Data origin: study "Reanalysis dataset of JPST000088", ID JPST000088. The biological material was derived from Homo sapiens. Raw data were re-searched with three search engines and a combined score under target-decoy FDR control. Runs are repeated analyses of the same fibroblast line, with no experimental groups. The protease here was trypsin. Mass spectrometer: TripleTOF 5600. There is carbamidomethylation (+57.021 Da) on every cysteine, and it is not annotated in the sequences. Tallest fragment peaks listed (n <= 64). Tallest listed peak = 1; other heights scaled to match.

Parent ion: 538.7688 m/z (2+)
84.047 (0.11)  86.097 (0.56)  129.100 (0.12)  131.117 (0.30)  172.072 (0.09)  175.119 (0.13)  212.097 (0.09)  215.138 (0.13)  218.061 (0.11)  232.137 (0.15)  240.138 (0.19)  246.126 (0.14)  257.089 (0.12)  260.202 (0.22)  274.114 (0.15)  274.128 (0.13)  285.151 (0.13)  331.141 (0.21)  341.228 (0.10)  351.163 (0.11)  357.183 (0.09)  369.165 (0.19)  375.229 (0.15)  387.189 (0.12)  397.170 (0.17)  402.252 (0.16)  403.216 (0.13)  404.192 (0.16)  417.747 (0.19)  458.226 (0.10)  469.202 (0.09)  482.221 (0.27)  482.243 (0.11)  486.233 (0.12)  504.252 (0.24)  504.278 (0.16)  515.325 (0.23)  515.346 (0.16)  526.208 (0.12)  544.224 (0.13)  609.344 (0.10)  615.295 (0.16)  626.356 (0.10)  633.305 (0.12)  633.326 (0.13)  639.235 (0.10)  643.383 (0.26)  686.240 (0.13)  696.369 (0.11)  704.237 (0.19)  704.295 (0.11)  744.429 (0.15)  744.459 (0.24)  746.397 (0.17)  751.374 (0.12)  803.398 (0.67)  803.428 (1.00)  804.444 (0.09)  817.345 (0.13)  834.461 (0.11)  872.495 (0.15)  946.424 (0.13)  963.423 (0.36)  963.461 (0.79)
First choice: ICGLEEDLK, 0.99
Formula: C45H77N11O17S | Explained intensity: 36% | Backbone bonds with an ion: 7 of 8 | Species: Homo sapiens | Measured neutral mass: 1075.523 Da | Stretches of unproven order: L8-K9
Peak identities: 86.097 -> imm L/I, 246.126 -> a2, 260.202 -> y2, 274.128 -> b2, 331.141 -> b3, 375.229 -> y3, 482.221 -> y8^2, 504.278 -> y4, 615.295 -> y5-H2O, 633.305 -> y5, 746.397 -> y6, 803.428 -> y7, 817.345 -> b7, 946.424 -> y8-NH3, 963.461 -> y8